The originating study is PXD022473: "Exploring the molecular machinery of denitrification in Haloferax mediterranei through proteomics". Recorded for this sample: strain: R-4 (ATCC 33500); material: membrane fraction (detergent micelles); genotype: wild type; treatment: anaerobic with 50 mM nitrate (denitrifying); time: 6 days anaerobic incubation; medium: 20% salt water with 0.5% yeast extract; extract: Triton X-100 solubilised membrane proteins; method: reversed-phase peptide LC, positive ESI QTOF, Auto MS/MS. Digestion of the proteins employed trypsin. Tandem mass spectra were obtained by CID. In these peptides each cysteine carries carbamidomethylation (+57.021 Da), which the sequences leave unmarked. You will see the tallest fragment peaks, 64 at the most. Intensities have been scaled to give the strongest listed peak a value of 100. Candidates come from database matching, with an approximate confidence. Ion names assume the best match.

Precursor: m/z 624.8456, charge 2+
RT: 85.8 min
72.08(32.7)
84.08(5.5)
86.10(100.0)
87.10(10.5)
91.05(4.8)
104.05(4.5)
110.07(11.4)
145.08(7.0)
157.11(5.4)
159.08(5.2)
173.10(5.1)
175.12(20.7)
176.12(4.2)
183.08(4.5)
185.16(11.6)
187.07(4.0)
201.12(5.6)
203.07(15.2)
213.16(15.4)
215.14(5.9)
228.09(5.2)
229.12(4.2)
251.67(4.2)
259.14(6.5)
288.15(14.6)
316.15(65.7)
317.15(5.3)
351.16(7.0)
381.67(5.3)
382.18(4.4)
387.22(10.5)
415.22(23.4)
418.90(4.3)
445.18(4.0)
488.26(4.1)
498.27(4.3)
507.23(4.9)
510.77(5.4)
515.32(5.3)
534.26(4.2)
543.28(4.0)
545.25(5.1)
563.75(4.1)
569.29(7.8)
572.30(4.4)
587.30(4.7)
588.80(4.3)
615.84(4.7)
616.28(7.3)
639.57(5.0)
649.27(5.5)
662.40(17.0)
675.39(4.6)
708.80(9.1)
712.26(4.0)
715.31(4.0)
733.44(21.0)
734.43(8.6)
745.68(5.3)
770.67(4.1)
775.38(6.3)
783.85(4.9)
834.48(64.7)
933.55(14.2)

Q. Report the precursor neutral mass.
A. Evaluating 2 × (m/z − 1.00728) gives 1247.677 Da.

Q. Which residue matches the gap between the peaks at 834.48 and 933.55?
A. Gap of 99.07 observed, consistent with residue mass 99.07 for valine (V).

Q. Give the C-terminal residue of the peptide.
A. R = arginine.

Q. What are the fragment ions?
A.
y1 +R	175.12
y4 +NII	515.32
y5 +F	662.40
y6 +A	733.44
y7 +T	834.48
y8 +V	933.55
b2 +SD	203.07
b3 +L	316.15
b4 +V	415.22
b6 +TA	587.30
y1-H2O	157.11
b6-H2O	569.29
a3	288.15
a4	387.22
prec-H2O^2	615.84
internal-LV-CO	185.16
internal-VT	201.12
internal-LV	213.16
immonium V	72.08
immonium L/I	86.10
immonium L/I iso1	87.10

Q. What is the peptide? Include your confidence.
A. SDLVTAFNIIR
Est. probability: 0.90

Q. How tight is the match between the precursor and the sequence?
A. Against the calculated m/z of 624.8510, the error is -8.6 ppm.

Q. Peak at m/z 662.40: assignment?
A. It is y5 at m/z 662.40: the last 5 residues (FNIIR), charge 1+.

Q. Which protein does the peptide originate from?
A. Zinc metalloprotease (C439_09015, M0J0Q4), residues 366 to 376; it is shared, with other genes numbering 1.